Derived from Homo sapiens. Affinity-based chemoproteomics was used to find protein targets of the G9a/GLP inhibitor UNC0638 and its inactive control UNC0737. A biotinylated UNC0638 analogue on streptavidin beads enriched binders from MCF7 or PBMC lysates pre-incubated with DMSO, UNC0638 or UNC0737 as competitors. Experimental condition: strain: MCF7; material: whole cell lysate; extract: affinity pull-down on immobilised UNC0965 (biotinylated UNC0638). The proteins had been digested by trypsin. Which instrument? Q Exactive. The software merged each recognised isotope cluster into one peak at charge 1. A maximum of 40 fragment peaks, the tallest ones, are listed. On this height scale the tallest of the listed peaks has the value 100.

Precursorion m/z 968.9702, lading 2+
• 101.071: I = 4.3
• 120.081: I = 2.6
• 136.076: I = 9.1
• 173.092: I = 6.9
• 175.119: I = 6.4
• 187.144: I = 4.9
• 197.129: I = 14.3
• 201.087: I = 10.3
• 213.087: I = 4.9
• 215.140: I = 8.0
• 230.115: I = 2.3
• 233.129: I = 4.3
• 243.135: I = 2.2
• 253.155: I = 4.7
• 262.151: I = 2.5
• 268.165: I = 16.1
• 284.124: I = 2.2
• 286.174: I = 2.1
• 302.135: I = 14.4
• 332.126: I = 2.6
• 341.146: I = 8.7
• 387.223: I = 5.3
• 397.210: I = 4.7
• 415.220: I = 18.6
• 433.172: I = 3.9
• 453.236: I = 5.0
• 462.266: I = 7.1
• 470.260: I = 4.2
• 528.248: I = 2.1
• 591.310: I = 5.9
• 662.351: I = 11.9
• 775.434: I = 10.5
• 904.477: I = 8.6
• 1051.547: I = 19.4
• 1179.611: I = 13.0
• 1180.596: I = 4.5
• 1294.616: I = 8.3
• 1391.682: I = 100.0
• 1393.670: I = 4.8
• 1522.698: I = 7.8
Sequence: LTAEMPDQFEIAETVSR (0.99)
Mods: none
Intensity explained: 90%
Backbone bonds with an ion: 14 of 16
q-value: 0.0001
Organism: Homo sapiens
Measured neutral mass: 1935.926 Da
Order taken from the database: L1-T2, T14-V15
Ion assignments:
imm. Q 101.071
imm. F 120.081
int TA 173.092
y1 175.119
a2 187.144
b2-H2O 197.129
int AE 201.087
int PD 213.087
b2 215.140
int EI 243.135
y2 262.151
b3-H2O 268.165
int TAE-H2O 284.124
b3 286.174
int TAE 302.135
int AEM 332.126
int PDQ 341.146
a4 387.223
b4-H2O 397.210
b4 415.220
int TAEM 433.172
y4 462.266
b5-H2O 528.248
y5 591.310
y6 662.351
y7 775.434
y8 904.477
y9 1051.547
y10 1179.611
y11 1294.616
y12 1391.682
y13 1522.698